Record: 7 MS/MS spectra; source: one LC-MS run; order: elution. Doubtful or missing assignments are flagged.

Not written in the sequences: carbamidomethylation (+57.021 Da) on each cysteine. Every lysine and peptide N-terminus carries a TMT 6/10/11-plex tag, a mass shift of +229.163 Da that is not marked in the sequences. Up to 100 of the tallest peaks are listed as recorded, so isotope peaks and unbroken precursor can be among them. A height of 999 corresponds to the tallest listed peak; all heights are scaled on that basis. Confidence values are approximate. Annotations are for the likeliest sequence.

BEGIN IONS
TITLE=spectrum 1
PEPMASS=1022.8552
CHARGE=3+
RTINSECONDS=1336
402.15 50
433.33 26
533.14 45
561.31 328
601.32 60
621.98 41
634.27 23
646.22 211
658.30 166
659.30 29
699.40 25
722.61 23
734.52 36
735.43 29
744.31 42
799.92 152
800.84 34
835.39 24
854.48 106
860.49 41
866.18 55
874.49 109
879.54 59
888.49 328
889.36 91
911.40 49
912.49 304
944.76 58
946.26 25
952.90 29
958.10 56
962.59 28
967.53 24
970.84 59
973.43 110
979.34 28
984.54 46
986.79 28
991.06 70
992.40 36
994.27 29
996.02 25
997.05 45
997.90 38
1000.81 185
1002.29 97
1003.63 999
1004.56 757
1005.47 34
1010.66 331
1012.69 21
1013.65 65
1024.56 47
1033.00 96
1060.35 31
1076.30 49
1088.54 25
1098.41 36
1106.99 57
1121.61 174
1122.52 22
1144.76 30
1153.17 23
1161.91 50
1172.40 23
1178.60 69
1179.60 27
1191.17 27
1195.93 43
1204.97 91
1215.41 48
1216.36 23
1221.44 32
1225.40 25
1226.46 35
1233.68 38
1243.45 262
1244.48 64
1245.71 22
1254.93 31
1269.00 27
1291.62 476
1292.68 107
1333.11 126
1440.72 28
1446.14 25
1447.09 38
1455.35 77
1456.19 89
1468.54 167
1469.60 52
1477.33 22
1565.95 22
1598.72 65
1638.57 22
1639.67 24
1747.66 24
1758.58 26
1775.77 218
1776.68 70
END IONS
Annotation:
433.33: y(2) +GK
601.32: y(4) +PA
658.30: y(5) +G
854.48: y(7) +PV
911.40: y(8) +G
1121.61: y(10) +PP[+15.9949]
561.31: y(10)^2
1178.60: y(11) +G
1291.62: y(12) +P[+15.9949]
646.22: y(12)^2
1598.72: y(15) +P[+15.9949]GH
799.92: y(15)^2
835.39: y(16)^2 +A
912.49: y(18)^2 +PG
1033.00: y(21)^2 +P[+15.9949]GA
1333.11: y(27)^2
402.15: b(2) +GD
744.31: b(5) +RGE
1002.29: b(8) +NGS
1172.40: b(10) +P[+15.9949]G
1243.45: b(11) +A
1468.54: b(14) +PGA
1775.77: b(17) +P[+15.9949]GH
888.49: b(17)^2
973.43: b(19)^2 +P[+15.9949]G
1106.99: b(22)^2 +PP[+15.9949]G
1204.97: b(24)^2 +PV
1233.68: b(25)^2 +G
659.30: y(5)+i
1122.52: y(10)+i
1179.60: y(11)+i
1244.48: b(11)+i
1292.68: y(12)+i
1469.60: b(14)+i
1776.68: b(17)+i
Candidate sequences:
1) GDRGENGSP[+15.9949]GAPGAP[+15.9949]GHP[+15.9949]GPP[+15.9949]GPVGPAGK (prob. 65%)
2) GDRGENGSP[+15.9949]GAPGAP[+15.9949]GHP[+15.9949]GP[+15.9949]PGPVGPAGK (prob. 5%)
3) something else (prob. 30%)

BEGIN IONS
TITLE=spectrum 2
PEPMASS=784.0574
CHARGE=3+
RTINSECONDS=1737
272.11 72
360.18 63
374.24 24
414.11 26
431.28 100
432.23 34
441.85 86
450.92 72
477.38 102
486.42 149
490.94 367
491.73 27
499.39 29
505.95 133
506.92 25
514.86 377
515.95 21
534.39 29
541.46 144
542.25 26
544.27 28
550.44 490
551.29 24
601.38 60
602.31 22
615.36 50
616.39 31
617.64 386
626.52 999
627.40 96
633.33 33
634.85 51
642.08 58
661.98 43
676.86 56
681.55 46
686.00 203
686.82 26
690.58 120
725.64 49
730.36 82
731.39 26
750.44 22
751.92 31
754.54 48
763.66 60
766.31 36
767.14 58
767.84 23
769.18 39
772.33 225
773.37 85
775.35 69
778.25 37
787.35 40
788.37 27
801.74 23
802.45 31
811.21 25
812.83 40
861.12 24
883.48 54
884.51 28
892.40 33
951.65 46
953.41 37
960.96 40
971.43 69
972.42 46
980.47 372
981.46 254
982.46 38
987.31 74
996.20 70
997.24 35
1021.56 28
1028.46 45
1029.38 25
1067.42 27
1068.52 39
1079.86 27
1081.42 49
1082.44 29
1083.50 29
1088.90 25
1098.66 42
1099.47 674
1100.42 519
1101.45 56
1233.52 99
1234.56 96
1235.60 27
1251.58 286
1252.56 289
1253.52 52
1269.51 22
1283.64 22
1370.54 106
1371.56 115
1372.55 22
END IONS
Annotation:
360.18: y(3) +GQR
431.28: y(4) +A
601.38: y(6) +GI
883.48: y(9) +GPQ
980.47: y(10) +P
490.94: y(10)^2
541.46: y(11)^2 +T
1251.58: y(13) +P[+15.9949]G
626.52: y(13)^2
661.98: y(14)^2 +A
690.58: y(15)^2 +G
374.24: b(2) +GS
615.36: b(5) +P[+15.9949]GA
730.36: b(6) +D
787.35: b(7) +G
971.43: b(9) +P[+15.9949]A
486.42: b(9)^2
1028.46: b(10) +G
514.86: b(10)^2
1099.47: b(11) +A
550.44: b(11)^2
1269.51: b(13) +P[+15.9949]G
1370.54: b(14) +T
686.00: b(14)^2
953.41: b(9)-H2O
432.23: y(4)+i
602.31: y(6)+i
731.39: b(6)+i
884.51: y(9)+i
972.42: b(9)+i
981.46: y(10)+i
1029.38: b(10)+i
1100.42: b(11)+i
1371.56: b(14)+i
Candidate sequences:
1) GSP[+15.9949]GADGP[+15.9949]AGAP[+15.9949]GTPGPQGIAGQR (prob. 70%)
2) something else (prob. 30%)

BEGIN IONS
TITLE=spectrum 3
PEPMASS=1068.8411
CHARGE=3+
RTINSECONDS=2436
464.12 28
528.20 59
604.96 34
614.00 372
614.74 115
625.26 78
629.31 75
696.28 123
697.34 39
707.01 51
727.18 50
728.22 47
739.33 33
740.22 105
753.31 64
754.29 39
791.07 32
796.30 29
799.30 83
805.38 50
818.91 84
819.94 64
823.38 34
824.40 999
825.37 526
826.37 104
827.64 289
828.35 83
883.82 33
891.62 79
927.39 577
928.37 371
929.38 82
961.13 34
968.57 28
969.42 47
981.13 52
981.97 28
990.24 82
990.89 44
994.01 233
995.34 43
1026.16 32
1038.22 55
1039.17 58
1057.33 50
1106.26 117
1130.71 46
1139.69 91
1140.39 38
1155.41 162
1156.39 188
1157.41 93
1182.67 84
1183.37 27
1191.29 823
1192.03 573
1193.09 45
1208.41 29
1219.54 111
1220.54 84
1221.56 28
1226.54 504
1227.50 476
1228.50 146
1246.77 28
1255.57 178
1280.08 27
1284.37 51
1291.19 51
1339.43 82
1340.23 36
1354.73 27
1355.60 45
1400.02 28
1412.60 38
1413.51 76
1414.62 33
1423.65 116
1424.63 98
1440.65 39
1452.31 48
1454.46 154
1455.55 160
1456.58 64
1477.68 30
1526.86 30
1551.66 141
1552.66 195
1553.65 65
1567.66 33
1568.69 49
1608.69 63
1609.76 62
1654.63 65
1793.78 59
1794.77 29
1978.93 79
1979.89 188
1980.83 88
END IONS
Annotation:
528.20: y(6)
629.31: y(7) +T
927.39: y(10) +P[+15.9949]GQ
1226.54: y(13) +P[+15.9949]GE
614.00: y(13)^2
1355.60: y(14) +E
1412.60: y(15) +G
799.30: y(17)^2 +P[+15.9949]A
827.64: y(18)^2 +G
1057.33: y(22)^2
1106.26: y(23)^2 +P
1191.29: y(25)^2 +P[+15.9949]G
1255.57: y(27)^2 +GA
1354.73: y(30)^2 +GAA
625.26: b(5)
696.28: b(6) +A
753.31: b(7) +G
824.40: b(8) +A
1219.54: b(12)
1423.65: b(14) +GF
1551.66: b(15) +Q
1608.69: b(16) +G
1978.93: b(20)
990.24: b(20)^2
1139.69: b(23)^2 +P[+15.9949]GE
1339.43: b(27)^2
739.33: y(8)-H2O
740.22: y(8)-NH3
1208.41: y(13)-H2O
697.34: b(6)+i
754.29: b(7)+i
825.37: b(8)+i
928.37: y(10)+i
1220.54: b(12)+i
1227.50: y(13)+i
1424.63: b(14)+i
1609.76: b(16)+i
Candidate sequences:
1) GPP[+15.9949]GAAGAP[+15.9949]GPQGFQGP[+15.9949]AGEP[+15.9949]GEP[+15.9949]GQTGPAGAR (prob. 65%)
2) something else (prob. 35%)

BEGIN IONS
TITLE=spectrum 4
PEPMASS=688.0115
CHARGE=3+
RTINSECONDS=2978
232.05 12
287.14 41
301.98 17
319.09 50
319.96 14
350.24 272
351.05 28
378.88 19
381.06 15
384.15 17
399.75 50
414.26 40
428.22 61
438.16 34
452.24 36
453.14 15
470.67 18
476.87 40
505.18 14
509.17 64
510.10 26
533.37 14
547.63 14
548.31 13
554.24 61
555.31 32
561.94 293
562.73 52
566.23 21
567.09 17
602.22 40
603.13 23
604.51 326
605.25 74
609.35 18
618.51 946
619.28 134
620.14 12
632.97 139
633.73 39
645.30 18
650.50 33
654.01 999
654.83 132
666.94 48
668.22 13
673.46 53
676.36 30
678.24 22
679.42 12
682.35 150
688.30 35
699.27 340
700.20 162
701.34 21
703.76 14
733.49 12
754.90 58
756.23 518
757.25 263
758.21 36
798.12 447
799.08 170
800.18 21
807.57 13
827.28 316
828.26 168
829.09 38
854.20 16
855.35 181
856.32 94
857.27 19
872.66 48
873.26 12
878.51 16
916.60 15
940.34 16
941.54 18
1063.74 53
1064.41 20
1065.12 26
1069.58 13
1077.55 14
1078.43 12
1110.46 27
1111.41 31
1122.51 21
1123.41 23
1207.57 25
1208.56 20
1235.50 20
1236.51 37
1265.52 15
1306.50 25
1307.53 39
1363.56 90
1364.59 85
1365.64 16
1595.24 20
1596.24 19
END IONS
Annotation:
319.09: y(3) +SGR
602.22: y(6) +PGE
699.27: y(7) +P
350.24: y(7)^2
756.23: y(8) +G
827.28: y(9) +A
414.26: y(9)^2
940.34: y(10) +L
1110.46: y(12) +P[+15.9949]G
1207.57: y(13) +P
604.51: y(13)^2
632.97: y(14)^2 +G
754.90: y(16)^2 +P[+15.9949]M
287.14: b(1) +G
554.24: b(4) +PP[+15.9949]G
855.35: b(7) +P[+15.9949]MG
1122.51: b(10) +PP[+15.9949]G
561.94: b(10)^2
1235.50: b(11) +L
618.51: b(11)^2
1306.50: b(12) +A
654.01: b(12)^2
1363.56: b(13) +G
700.20: y(7)+i
757.25: y(8)+i
828.26: y(9)+i
856.32: b(7)+i
1208.56: y(13)+i
1364.59: b(13)+i
Candidate sequences:
1) GPP[+15.9949]GP[+15.9949]MGPP[+15.9949]GLAGPPGESGR (prob. 50%)
2) GPP[+15.9949]GPM[+15.9949]GPP[+15.9949]GLAGPPGESGR (prob. 20%)
3) something else (prob. 30%)

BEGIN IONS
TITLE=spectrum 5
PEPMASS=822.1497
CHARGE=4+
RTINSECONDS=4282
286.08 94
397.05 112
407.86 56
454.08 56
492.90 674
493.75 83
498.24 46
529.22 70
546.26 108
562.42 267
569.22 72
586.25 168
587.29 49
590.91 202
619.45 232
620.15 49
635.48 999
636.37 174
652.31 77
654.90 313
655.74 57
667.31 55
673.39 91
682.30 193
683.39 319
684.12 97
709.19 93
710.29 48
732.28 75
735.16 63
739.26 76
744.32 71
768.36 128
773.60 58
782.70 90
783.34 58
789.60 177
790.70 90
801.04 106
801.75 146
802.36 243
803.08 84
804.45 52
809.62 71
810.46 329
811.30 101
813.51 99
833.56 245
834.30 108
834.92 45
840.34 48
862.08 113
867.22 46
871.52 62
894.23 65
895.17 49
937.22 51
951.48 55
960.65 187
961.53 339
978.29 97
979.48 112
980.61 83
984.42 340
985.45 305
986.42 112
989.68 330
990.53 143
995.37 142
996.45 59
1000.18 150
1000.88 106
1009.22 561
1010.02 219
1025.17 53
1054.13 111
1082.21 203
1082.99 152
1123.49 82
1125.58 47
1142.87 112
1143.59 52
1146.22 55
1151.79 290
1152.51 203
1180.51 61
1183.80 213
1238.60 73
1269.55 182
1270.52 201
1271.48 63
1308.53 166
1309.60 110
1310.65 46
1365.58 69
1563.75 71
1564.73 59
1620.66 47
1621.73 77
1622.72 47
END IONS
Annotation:
529.22: y(5)
586.25: y(6) +G
407.86: y(8)^2 +PM
871.52: y(9) +G
984.42: y(10) +P[+15.9949]
492.90: y(10)^2
1269.55: y(13) +P[+15.9949]GD
635.48: y(13)^2
833.56: y(17)^2
862.08: y(18)^2 +G
989.68: y(21)^2 +GPT
1025.17: y(22)^2 +A
1082.21: y(24)^2 +GG
1146.22: y(25)^2 +Q
1238.60: y(27)^2 +GQ
682.30: b(5)
810.46: b(6) +Q
995.37: b(8) +GQ
1123.49: b(9) +Q
562.42: b(9)^2
1180.51: b(10) +G
619.45: b(11)^2 +G
1308.53: b(12) +A
654.90: b(12)^2
1365.58: b(13) +G
683.39: b(13)^2
1563.75: b(15) +PT
1620.66: b(16) +G
1009.22: b(20)^2
1151.79: b(23)^2 +P[+15.9949]GD
1000.18: b(20)-H2O^2
1152.51: a(10)
587.29: y(6)+i
811.30: b(6)+i
996.45: b(8)+i
1309.60: b(12)+i
1564.73: b(15)+i
Candidate sequences:
1) GPQGLQGQQGGAGPTGPP[+15.9949]GEP[+15.9949]GDP[+15.9949]GPMGPIGSR (prob. 65%)
2) something else (prob. 35%)

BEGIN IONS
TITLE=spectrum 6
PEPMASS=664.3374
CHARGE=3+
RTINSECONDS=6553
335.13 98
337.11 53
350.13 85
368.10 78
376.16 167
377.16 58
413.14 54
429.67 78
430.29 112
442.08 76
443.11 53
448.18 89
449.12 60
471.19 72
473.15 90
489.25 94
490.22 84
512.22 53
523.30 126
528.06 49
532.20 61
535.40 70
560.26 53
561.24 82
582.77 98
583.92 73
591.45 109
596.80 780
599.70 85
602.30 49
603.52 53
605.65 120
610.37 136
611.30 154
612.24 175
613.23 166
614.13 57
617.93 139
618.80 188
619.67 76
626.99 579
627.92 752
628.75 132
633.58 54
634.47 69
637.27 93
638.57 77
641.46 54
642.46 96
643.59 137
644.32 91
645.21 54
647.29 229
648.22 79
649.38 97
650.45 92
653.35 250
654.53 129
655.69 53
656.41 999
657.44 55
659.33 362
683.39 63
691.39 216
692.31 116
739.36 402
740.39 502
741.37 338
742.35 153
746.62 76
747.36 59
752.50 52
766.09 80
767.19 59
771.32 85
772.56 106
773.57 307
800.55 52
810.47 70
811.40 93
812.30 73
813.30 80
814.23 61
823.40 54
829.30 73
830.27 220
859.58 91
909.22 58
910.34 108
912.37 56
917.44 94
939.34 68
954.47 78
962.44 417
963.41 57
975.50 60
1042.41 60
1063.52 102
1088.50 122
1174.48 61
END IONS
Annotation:
335.13: y(2) +CR
448.18: y(3) +L
611.30: y(4) +Y
740.39: y(5) +Q[+0.9840]
811.40: y(6) +A
939.34: y(7) +Q
626.99: y(10)^2 +PTD
610.37: b(4)
739.36: b(5) +E
772.56: b(12)^2
430.29: y(3)-H2O
Candidate sequences:
1) LPAVEPTDQAQ[+0.9840]YLCR (prob. 40%)
2) something else (prob. 60%)

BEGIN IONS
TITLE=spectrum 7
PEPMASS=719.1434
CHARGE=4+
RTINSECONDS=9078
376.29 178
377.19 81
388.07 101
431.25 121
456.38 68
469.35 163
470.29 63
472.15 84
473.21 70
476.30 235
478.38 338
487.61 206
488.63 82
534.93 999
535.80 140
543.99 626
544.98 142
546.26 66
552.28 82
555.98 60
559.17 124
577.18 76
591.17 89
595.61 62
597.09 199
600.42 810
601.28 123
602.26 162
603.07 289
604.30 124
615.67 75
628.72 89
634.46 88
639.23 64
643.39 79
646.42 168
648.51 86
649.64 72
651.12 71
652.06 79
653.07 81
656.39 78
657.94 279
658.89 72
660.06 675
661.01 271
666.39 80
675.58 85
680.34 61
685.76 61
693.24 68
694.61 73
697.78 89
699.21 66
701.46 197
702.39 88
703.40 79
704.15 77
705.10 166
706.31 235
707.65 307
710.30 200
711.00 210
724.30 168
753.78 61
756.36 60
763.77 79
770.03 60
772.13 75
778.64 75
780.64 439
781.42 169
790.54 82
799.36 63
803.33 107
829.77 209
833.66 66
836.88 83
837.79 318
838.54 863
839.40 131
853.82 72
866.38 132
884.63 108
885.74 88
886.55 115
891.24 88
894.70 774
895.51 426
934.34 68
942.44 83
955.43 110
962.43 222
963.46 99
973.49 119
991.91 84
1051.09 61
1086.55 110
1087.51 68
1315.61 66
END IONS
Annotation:
376.29: y(1) +K
660.06: y(9)^2
724.30: y(10)^2 +Q
780.64: y(11)^2 +L
837.79: y(12)^2 +D
894.70: y(13)^2 +L
472.15: b(2) +EI
656.39: b(4) +SP
973.49: b(7) +DTT
1086.55: b(8) +L
543.99: b(8)^2
600.42: b(9)^2 +L
657.94: b(10)^2 +D
778.64: b(12)^2 +LQ
955.43: b(7)-H2O
559.17: b(3) or y(12)^3
1087.51: b(8)+i
Candidate sequences:
1) EISPDTTLLDLQN[+0.9840]NDISELRK (prob. 55%)
2) EISPDTTLLDLQNN[+0.9840]DISELRK (prob. 35%)
3) EISPDTTLLDLQ[+0.9840]NNDISELRK (prob. 5%)

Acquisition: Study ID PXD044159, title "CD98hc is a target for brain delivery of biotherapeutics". Species sampled: Homo sapiens. The proteins were cleaved with trypsin. MS2 spectra: CID, acquired on Orbitrap Fusion. Fragments were measured at unit resolution, so match them within 0.5 m/z.